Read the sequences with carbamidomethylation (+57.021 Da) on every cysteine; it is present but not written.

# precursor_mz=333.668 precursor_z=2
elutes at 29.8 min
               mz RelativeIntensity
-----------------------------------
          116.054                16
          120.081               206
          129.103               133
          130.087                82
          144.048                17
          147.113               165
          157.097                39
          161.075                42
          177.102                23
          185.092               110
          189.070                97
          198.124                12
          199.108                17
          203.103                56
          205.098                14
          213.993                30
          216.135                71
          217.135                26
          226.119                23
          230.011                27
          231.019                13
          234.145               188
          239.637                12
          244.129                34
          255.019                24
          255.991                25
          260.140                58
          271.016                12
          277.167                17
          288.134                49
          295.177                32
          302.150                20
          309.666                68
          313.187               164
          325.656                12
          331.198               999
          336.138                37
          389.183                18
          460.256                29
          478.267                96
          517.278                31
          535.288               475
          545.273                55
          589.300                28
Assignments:
mz,ion
147.113,y1 +K
234.145,y2 +S
331.198,y3 +P
478.267,y4 +F
239.637,y4^2
535.288,y5 +G
189.070,b2 +MG
336.138,b3 +F
129.103,y1-18
130.087,y1-17
216.135,y2-18
313.187,y3-18
460.256,y4-18
517.278,y5-18
161.075,a2
157.097,internal-PS-28
177.102,internal-GF-28
185.092,internal-PS
205.098,internal-GF
302.150,internal-GFP
389.183,internal-GFPS
120.081,imm(F)
Call: MGFPSK
Est. probability: 99%
Could also be: none close
Chemical formula: C30H47N7O8S
Share of listed intensity explained: 82%
Neutral mass: 665.321 Da
Order taken from the database: none

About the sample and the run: Source species: Homo sapiens. Proteins were proteolysed with trypsin. Frag. method: HCD.